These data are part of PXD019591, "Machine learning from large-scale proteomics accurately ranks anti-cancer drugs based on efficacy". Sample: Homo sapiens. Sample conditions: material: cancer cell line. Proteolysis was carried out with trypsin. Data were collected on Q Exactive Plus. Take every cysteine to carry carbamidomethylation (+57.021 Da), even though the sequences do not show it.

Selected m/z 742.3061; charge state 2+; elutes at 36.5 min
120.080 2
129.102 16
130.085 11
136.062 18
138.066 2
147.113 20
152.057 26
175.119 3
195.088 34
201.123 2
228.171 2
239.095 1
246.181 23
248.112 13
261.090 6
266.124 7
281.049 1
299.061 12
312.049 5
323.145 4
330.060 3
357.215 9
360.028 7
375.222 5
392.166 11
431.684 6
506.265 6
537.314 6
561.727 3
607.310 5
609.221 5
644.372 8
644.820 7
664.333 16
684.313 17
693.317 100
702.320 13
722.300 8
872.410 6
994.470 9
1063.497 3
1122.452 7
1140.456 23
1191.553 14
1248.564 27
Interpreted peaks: {"y1-H2O": 129.102, "y1-NH3": 130.085, "y1": 147.113, "b2": 195.088, "y2-H2O": 228.171, "y2": 246.181, "b3-H2O": 248.112, "ME internal": 261.090, "b3": 266.124, "b4": 323.145, "y3-H2O": 357.215, "y3": 375.222, "b5-H3PO4": 392.166, "y4": 506.265, "y5": 607.310, "b7-H3PO4": 609.221, "y6": 664.333, "precursor-H3PO4++": 693.317, "b8-H3PO4": 722.300, "y9": 994.470, "y10-H3PO4": 1063.497, "b12-H3PO4": 1140.456, "y12-H3PO4": 1191.553, "y13-H3PO4": 1248.564}
Proposed peptide: HGAGS[Phospho]GCLGTMEVK 0.99
Elemental formula: C56H95N18O23PS2 | Precursor error: -1.3 ppm | Bonds covered: 10 of 13 | Taxon: Homo sapiens | Precursor neutral mass: 1482.598 Da | Order not fixed by the main ion series: H1-G2, G6-L8